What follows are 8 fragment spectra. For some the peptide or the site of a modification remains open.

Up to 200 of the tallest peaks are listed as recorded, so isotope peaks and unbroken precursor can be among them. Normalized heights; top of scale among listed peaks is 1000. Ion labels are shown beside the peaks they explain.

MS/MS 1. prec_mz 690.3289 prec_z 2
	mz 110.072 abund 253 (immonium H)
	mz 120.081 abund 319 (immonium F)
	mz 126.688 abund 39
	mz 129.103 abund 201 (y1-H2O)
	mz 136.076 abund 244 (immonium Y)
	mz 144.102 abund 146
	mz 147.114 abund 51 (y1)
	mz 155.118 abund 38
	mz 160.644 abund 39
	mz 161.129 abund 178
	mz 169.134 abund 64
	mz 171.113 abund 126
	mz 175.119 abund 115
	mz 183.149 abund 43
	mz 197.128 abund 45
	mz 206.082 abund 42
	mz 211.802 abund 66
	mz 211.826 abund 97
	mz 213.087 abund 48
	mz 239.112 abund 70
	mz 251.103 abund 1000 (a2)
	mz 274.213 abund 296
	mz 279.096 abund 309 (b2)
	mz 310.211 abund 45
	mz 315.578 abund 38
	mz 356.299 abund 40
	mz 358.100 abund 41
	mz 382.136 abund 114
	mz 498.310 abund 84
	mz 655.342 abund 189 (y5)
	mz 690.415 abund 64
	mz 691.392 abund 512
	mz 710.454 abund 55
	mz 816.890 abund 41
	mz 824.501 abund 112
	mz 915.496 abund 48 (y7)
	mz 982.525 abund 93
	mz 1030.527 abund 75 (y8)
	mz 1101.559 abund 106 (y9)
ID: DYADFLHE(me)DLK [outside chance]; DYADFLHED(me)LK [outside chance]; DYADFLHEDLK(me) [outside chance]

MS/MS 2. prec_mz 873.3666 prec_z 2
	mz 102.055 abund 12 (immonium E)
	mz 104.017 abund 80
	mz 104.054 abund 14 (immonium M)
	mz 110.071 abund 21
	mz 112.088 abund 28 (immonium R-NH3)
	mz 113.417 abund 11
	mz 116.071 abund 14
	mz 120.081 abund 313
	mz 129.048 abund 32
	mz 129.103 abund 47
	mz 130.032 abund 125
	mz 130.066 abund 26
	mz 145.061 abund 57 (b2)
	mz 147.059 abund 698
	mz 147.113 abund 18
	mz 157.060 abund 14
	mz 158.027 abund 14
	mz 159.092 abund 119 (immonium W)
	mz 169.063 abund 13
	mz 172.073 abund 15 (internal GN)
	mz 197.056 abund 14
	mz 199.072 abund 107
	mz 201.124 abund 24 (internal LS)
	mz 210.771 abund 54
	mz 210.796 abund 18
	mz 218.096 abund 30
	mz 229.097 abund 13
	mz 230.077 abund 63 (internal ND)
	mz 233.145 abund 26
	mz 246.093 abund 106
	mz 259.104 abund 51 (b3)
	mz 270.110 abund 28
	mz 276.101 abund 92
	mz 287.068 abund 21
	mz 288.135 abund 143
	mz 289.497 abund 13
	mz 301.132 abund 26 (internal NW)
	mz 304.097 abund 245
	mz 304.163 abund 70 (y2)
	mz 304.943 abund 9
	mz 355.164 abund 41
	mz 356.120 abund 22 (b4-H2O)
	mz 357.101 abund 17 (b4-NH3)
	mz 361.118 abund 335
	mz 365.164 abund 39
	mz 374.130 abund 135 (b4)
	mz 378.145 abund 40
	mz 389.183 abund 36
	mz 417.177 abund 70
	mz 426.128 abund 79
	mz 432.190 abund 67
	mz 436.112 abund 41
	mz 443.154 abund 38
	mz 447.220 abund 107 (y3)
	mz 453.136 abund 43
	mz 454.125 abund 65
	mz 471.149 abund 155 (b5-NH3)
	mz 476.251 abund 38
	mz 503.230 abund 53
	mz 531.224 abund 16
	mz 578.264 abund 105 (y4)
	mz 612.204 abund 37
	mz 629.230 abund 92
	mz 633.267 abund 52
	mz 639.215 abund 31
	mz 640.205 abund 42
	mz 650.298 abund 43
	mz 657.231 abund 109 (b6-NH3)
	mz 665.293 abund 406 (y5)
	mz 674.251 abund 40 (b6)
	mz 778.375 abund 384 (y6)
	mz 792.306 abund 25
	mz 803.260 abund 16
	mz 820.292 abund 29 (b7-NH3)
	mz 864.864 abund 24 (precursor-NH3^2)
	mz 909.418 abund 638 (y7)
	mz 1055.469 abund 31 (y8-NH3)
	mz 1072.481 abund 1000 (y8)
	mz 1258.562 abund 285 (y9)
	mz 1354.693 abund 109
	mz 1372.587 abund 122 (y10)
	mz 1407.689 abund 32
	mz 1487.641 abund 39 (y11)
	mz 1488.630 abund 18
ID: SGNDNWYMLSME(me)ER [probable]
Error: +0.1 ppm
Intensity explained: 52%
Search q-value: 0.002
Protein match: Coproheme decarboxylase (chdC, P39645)
Organism: Bacillus subtilis

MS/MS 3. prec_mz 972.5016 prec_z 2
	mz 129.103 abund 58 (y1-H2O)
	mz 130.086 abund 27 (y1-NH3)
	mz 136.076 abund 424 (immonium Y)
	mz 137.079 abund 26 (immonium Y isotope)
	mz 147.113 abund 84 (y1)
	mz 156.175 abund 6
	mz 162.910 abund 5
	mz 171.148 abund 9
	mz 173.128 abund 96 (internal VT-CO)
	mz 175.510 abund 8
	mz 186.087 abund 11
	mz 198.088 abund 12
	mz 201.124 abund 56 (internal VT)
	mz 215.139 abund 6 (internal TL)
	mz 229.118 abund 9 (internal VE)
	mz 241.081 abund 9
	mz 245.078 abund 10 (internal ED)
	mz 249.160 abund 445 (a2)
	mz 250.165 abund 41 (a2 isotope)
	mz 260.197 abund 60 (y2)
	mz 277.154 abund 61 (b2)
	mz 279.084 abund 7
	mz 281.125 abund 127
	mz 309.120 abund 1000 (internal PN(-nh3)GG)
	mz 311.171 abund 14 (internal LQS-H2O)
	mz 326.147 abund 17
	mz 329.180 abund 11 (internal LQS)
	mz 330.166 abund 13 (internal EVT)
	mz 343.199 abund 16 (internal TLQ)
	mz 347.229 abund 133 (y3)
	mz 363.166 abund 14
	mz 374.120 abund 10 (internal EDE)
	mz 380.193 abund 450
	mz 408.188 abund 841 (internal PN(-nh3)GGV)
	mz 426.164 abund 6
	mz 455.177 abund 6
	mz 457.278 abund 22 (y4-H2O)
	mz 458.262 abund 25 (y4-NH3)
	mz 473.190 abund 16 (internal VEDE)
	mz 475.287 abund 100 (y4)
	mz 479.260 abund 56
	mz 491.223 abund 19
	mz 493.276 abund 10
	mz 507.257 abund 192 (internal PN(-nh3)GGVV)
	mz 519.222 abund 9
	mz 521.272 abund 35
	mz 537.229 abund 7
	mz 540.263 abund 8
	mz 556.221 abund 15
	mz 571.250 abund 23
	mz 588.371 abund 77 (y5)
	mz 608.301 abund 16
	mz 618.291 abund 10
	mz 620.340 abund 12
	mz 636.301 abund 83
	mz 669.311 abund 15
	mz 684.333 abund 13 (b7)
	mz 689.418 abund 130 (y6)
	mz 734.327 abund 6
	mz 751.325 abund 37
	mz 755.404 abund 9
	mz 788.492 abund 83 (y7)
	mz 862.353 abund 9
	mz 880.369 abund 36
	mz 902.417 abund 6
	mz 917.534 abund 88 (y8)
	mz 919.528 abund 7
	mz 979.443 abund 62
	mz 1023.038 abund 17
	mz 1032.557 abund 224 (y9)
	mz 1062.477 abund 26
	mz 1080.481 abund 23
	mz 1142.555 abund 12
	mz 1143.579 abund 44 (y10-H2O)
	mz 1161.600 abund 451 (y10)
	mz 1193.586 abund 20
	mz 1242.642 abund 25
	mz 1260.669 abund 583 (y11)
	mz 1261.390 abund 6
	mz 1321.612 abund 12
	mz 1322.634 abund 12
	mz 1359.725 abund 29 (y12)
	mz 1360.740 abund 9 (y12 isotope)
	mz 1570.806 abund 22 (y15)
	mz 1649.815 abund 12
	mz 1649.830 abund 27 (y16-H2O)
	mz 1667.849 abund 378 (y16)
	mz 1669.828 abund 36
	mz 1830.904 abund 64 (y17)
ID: LYPN(-nh3)GGVVEDEVTLQSIK [favoured]

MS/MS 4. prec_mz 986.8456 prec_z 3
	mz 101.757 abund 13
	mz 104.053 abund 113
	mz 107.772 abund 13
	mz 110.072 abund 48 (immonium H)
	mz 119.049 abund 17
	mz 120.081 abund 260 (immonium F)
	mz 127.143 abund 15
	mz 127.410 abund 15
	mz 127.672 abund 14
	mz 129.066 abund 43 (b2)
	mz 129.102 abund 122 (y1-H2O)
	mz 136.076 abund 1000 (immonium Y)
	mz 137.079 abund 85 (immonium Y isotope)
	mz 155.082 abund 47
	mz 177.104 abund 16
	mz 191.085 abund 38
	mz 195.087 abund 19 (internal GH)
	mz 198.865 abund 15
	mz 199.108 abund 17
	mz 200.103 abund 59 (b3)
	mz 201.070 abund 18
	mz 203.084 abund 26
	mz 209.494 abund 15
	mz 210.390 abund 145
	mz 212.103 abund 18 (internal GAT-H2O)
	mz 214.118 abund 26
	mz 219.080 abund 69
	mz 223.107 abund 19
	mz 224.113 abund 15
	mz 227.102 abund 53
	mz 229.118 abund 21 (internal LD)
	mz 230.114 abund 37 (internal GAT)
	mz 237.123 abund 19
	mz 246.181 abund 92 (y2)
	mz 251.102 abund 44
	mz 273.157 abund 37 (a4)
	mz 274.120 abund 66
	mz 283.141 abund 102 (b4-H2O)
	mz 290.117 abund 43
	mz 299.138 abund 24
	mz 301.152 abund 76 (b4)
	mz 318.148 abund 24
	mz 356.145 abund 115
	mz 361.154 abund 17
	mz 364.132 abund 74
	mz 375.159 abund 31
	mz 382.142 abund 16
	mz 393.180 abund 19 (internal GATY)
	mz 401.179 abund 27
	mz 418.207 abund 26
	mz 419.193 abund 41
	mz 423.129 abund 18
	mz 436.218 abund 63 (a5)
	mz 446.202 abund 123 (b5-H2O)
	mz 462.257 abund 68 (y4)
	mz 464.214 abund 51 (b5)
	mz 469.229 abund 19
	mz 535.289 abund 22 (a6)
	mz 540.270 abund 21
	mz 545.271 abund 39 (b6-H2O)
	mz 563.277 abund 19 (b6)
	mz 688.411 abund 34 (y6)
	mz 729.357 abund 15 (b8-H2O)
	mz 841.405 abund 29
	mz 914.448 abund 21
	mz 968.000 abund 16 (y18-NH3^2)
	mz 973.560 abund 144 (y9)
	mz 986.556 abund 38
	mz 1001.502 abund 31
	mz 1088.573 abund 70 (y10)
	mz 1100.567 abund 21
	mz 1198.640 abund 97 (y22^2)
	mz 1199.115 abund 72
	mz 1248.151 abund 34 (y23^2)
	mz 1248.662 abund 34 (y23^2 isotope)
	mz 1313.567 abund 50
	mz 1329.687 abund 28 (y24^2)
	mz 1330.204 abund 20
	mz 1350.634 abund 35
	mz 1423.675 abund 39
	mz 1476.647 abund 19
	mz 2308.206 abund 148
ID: AGATYVSPFLGRLDDIGHN(deam)GLDLISEVK [probable]
Error: +0.5 ppm
Intensity explained: 61%
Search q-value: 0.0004
Protein match: Transaldolase (tal, P19669)
Organism: Bacillus subtilis

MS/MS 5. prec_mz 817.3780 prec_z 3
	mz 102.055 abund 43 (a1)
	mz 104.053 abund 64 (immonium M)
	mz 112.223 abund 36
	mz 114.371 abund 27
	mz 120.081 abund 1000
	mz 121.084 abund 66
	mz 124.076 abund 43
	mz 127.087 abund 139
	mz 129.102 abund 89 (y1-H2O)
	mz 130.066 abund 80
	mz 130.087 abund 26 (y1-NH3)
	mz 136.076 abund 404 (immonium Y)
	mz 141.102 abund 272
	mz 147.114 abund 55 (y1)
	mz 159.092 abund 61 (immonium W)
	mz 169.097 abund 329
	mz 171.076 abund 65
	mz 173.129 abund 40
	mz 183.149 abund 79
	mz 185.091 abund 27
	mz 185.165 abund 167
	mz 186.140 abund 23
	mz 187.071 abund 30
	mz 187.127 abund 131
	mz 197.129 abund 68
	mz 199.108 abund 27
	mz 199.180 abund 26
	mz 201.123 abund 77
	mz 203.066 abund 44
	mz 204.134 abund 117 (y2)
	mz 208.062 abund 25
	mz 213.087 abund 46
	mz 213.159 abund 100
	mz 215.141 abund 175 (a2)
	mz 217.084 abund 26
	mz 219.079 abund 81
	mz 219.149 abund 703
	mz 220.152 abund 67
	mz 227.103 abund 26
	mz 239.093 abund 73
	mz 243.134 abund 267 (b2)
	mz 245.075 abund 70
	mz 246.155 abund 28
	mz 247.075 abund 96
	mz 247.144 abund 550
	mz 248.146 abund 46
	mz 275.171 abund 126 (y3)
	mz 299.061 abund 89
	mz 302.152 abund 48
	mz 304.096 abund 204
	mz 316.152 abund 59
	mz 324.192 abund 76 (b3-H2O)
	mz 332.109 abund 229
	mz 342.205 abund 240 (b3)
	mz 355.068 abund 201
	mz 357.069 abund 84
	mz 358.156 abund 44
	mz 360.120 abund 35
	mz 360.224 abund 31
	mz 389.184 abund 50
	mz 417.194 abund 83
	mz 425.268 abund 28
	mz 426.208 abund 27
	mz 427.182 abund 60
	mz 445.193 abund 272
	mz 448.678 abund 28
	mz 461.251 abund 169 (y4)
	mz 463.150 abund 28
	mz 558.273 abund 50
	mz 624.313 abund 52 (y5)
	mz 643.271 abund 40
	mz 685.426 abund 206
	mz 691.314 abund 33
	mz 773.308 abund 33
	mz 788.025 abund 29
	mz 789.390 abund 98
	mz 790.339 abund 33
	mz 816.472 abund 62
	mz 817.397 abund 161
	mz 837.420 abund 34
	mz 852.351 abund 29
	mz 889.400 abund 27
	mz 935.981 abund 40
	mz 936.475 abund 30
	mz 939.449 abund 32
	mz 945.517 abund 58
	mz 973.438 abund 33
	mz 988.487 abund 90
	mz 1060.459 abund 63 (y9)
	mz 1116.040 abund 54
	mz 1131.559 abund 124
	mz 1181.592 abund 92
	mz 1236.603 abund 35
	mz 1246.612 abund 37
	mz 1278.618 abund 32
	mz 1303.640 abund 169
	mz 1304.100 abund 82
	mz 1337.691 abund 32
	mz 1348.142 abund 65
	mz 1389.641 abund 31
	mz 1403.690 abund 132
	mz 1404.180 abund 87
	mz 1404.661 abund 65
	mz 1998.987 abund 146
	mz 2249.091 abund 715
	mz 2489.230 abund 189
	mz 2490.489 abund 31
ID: EIVLPDM(ox)LGQDYSSMMYWAGK [probable]
Error: +4.8 ppm
Intensity explained: 17%
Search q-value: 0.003
Protein match: Uncharacterized protein YslB (yslB, P42955)
Organism: Bacillus subtilis

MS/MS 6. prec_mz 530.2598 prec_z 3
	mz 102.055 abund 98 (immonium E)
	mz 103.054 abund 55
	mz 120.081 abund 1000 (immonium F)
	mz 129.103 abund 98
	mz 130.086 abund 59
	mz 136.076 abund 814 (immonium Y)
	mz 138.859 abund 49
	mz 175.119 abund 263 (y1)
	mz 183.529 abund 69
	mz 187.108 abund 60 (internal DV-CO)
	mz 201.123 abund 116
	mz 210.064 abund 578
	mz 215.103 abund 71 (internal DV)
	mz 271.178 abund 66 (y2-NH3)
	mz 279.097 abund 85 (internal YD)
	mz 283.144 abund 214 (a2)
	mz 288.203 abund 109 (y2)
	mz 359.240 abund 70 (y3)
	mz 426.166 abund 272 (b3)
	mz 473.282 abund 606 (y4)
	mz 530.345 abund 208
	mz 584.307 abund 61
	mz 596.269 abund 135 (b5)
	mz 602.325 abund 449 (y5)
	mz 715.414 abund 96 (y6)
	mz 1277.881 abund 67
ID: FYDVAYDLENALR [secure]
Error: +0.4 ppm
Intensity explained: 76%
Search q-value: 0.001
Protein match: UPF0342 protein YheA (yheA, O07542)
Organism: Bacillus subtilis
Specificity: one end was not made by the enzyme

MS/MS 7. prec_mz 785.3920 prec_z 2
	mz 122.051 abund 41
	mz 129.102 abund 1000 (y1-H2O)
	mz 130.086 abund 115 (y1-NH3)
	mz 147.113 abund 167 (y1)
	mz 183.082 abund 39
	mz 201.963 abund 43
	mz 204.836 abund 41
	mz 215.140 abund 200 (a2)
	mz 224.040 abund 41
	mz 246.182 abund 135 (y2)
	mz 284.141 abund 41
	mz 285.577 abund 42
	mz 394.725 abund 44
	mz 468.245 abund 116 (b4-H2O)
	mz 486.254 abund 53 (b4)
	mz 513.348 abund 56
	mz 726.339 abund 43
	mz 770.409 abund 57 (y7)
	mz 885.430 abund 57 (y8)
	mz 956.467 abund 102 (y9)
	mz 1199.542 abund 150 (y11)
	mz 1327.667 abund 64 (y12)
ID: EIKDQADEN(-nh3)GIQVK [uncertain]; EIKDQADENGIQ(-nh3)VK [outside chance]

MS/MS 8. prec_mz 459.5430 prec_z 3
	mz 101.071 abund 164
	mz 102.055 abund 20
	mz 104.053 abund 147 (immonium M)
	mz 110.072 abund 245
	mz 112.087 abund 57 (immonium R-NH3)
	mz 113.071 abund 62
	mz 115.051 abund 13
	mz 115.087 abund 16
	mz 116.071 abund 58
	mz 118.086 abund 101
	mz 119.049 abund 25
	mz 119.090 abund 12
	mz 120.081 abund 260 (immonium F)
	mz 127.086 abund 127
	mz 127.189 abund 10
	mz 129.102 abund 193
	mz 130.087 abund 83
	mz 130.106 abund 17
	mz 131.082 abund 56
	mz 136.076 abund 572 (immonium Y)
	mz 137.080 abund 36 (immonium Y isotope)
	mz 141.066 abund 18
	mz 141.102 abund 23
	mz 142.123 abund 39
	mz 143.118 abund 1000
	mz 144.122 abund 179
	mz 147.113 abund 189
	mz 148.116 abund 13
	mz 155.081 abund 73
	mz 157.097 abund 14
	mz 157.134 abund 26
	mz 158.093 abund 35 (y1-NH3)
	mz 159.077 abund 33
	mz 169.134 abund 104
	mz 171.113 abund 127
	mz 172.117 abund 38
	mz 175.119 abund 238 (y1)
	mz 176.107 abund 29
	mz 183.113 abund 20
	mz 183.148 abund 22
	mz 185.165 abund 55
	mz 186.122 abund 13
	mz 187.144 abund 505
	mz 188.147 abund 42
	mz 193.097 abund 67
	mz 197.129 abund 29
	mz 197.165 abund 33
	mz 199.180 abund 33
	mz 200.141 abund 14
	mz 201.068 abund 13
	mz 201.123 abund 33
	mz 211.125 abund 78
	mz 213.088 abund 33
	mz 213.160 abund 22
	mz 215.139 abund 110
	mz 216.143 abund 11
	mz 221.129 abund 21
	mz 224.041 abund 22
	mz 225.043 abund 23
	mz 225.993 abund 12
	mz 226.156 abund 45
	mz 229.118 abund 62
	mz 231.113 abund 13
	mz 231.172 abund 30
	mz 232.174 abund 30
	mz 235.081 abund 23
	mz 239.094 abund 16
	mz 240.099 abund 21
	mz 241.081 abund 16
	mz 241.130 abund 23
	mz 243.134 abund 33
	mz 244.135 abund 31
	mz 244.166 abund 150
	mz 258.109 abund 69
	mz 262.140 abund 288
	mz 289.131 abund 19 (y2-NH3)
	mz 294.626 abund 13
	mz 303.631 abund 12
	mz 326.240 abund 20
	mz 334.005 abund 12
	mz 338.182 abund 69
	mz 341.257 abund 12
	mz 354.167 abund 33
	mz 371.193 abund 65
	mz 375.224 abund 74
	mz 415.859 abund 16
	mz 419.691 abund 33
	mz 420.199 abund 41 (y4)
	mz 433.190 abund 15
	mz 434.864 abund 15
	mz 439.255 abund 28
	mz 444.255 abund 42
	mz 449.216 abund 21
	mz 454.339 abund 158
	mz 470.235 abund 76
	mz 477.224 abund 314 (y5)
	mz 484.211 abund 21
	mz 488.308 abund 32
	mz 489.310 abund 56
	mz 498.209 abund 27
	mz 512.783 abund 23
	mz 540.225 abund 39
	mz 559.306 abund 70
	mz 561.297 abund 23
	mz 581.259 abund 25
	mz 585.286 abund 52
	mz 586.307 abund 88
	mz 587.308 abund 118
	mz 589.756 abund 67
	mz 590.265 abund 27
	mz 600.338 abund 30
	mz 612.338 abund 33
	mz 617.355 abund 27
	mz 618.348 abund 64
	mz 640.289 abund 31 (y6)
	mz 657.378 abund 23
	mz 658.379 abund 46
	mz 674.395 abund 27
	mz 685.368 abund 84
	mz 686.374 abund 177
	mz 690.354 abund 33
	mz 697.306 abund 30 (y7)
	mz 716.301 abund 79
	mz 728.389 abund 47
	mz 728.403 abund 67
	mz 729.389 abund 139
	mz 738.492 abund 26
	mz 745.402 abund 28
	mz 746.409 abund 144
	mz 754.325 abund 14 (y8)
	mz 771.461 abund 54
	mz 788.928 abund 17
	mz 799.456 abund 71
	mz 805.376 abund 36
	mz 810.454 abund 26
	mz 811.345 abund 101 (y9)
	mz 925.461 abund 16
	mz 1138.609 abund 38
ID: FVSSGSGGGYGGGMR at M+1 [favoured]

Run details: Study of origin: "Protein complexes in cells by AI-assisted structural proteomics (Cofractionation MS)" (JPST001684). The sample was prepared from Bacillus subtilis subsp. subtilis str. 168. Protease used: trypsin. MS used: Q Exactive.